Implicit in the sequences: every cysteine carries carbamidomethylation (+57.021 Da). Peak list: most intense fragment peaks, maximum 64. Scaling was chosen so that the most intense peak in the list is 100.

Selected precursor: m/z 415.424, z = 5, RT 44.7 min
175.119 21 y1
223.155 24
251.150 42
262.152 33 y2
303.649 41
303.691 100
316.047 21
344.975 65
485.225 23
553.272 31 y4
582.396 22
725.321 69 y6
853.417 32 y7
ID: VAMIHLDQALKKGDYQSR (confidence 90%)
Mods: none
Molecular formula: C90H149N27O27S
Theoretical neutral mass: 2072.0837 Da
Explained intensity: 36%
Bond coverage: 5 of 17
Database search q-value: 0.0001
Source protein: DNA polymerase I (polA, A0AAX1K1A8)
Protein positions: 808-825

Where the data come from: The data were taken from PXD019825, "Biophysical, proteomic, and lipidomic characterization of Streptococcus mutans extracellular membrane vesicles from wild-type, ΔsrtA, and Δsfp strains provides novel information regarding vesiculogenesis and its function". The origin of the sample is Streptococcus mutans serotype C. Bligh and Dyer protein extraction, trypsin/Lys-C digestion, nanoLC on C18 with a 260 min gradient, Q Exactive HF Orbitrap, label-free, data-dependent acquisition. The sample: material: cytoplasmic membrane; medium: Terleckyj defined medium; genotype: wild type. Digest: trypsin. For these measurements the instrument was Q Exactive HF.